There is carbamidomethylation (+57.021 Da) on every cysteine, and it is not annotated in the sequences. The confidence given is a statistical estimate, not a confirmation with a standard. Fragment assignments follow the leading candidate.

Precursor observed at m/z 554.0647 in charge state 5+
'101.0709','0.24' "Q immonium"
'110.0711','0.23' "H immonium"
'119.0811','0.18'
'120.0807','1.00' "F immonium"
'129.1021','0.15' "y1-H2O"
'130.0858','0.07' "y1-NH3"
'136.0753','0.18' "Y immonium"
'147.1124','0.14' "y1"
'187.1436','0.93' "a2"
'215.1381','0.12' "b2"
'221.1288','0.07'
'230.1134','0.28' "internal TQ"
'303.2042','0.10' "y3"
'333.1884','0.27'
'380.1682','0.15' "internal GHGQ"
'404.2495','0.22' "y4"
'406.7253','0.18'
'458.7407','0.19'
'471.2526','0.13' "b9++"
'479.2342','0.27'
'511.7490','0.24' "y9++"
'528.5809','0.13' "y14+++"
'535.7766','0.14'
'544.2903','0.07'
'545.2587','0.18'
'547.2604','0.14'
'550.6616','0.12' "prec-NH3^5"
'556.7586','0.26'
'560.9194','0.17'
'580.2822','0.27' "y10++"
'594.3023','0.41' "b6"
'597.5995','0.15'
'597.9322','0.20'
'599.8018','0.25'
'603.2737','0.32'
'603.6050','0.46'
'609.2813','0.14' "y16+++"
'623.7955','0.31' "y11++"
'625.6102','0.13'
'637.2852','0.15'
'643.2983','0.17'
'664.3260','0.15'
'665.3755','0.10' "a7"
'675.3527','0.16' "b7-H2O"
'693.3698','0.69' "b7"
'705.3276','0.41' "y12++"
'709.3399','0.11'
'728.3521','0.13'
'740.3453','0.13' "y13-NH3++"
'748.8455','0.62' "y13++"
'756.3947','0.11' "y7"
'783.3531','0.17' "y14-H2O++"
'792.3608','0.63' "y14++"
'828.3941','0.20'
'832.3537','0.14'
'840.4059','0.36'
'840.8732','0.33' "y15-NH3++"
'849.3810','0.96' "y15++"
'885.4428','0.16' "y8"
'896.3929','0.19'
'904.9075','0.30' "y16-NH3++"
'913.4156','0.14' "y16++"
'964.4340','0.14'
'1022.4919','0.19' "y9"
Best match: TIGHGQVFTQNSSYSHHENTHTGVK
Estimated probability: 0.99
Mods: none
Calculated mass: 2765.2906 Da
Mass error: -1.3 ppm
Intensity explained: 67%
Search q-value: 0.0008
Order taken from the database: T1-I2, G3-Q6, F8-T9, N19-H21, G23-V24

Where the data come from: Recorded for this sample: run type: standard; material: synthetic tryptic peptide pool. Mass spectrometer: Orbitrap Fusion ETD. Fragmentation method: HCD. No biological sample was used; the peptides were synthesised.